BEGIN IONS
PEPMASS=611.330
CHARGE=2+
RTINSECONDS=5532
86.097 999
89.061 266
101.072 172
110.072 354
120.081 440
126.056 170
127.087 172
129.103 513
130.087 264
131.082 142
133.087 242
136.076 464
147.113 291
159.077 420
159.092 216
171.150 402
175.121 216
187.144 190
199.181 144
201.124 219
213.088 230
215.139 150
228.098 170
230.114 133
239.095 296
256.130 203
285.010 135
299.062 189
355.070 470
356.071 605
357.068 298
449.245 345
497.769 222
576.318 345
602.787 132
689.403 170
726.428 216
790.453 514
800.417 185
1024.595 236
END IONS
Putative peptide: TGSSVTLGC(+57.02)LVK
Confidence in the match: fairly confident, 90%
Modifications: carbamidomethylation on C9 | Theoretical neutral mass: 1220.6435 Da | Bonds covered: 5 of 11
Marked peaks: 86.097: imm(L/I), 129.103: y1-H2O, 130.087: y1-NH3, 131.082: a2, 147.113: y1, 159.077: b2, 228.098: b3-H2O, 576.318: y5, 689.403: y6, 790.453: y7

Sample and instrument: Protein digestion was performed with trypsin. The mass spectrometer used was Q Exactive HF, with HCD as the fragmentation method.